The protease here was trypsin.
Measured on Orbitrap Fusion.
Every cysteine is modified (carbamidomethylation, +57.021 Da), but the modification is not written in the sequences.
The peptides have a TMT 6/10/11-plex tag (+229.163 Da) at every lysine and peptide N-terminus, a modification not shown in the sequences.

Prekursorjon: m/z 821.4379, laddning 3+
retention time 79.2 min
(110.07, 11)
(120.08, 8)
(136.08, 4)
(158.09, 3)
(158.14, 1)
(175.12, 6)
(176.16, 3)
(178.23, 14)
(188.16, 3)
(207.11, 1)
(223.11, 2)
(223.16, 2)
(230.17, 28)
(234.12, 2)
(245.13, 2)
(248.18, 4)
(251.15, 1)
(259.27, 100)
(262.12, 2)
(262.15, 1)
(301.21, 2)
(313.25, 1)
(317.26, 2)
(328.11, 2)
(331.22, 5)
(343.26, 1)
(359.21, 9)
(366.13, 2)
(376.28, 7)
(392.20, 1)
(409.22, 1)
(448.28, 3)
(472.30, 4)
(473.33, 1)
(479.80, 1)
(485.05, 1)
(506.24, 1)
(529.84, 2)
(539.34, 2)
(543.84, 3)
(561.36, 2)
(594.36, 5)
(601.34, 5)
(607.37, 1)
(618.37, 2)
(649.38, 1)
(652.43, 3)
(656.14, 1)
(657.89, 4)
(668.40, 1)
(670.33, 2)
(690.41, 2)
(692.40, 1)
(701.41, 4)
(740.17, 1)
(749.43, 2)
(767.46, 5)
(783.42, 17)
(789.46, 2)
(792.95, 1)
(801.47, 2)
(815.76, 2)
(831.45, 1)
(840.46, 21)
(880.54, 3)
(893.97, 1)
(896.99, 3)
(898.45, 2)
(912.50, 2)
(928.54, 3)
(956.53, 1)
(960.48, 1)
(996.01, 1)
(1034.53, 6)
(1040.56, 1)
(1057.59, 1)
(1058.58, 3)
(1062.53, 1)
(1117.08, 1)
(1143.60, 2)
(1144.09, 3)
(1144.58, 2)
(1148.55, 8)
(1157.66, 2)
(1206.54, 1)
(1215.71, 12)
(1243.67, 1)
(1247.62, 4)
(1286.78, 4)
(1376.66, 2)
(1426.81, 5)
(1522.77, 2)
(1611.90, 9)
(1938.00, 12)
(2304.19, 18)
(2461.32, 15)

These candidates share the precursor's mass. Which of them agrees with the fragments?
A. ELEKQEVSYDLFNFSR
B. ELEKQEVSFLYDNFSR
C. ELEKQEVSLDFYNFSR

A (ELEKQEVSYDLFNFSR). Compare the matched b and y ions: 20 for A, 16 for B and 16 for C.

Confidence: 99%
Assigned peaks: 175.12 -> y1 | 262.15 -> y2 | 409.22 -> y3 | 670.33 -> y5 | 783.42 -> y6 | 898.45 -> y7 | 1148.55 -> y9 | 1247.62 -> y10 | 1376.66 -> y11 | 996.01 -> y14++ | 359.21 -> b1 | 472.30 -> b2 | 601.34 -> b3 | 479.80 -> b4++ | 543.84 -> b5++ | 1215.71 -> b6 | 657.89 -> b7++ | 701.41 -> b8++ | 840.46 -> b10++ | 896.99 -> b11++ | 158.09 -> y1-NH3 | 245.13 -> y2-NH3 | 392.20 -> y3-NH3 | 506.24 -> y4-NH3 | 649.38 -> b7-NH3++ | 692.40 -> b8-H2O++ | 831.45 -> b10-H2O++ | 331.22 -> a1 | 815.76 -> precursor-NH3+++ | 366.13 -> internal-SYD | 120.08 -> immonium F | 136.08 -> immonium Y | 230.17 -> cleaved tag